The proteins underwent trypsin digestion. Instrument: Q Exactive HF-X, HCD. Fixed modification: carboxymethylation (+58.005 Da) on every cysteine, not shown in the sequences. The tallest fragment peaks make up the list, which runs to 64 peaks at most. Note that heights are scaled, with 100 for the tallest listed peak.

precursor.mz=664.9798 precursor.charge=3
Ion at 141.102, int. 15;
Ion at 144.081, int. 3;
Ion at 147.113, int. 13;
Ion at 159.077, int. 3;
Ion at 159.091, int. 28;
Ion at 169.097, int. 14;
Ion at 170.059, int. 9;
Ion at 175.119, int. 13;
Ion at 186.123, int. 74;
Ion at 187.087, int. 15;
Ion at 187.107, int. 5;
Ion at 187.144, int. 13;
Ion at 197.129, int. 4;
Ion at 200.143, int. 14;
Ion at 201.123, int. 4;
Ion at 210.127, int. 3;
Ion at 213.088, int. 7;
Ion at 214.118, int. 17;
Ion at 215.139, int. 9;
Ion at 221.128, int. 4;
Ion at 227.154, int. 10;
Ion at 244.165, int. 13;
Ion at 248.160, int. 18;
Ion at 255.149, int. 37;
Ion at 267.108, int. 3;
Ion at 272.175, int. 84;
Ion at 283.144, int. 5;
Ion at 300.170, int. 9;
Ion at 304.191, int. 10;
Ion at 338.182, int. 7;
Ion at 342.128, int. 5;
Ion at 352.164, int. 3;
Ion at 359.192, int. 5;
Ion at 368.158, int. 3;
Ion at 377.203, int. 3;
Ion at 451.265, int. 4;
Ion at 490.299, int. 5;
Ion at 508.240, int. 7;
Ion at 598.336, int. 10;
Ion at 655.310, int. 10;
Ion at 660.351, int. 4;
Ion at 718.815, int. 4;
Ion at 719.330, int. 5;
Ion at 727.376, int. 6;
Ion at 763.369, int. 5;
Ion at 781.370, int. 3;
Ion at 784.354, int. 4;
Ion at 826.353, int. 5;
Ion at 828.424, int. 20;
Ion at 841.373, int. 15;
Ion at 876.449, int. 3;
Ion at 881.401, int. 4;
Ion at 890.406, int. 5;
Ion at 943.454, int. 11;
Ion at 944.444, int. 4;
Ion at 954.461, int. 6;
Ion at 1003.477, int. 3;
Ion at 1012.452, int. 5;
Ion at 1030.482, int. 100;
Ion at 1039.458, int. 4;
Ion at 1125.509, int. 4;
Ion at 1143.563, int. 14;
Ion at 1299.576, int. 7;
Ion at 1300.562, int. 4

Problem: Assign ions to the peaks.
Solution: [(147.11, "y1 +K"), (248.16, "y2 +T"), (377.20, "y3 +E"), (508.24, "y4 +M"), (655.31, "y5 +F"), (784.35, "y6 +E"), (841.37, "y7 +G"), (954.46, "y8 +L"), (1299.58, "y11 +SEE"), (718.82, "y12 2+ +H"), (890.41, "y15 2+ +LTE"), (214.12, "b2 +NV"), (1039.46, "b9"), (359.19, "y3-H2O"), (881.40, "y15-H2O 2+"), (763.37, "b7-H2O"), (186.12, "a2"), (368.16, "int TEH")]

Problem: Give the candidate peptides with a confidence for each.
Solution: NVLTEHSEELGEFMETK, probability 0.99

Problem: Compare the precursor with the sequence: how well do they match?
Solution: The error is +1.5 ppm, given a calculated m/z of 664.9788.

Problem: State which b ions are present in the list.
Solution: b2 and b9.

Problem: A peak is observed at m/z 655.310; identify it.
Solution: You are looking at y5 at m/z 655.310, which corresponds to the last 5 residues (FMETK), charge 1+.

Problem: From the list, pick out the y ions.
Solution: y1, y2, y3, y4, y5, y6, y7, y8, y11, y12 and y15.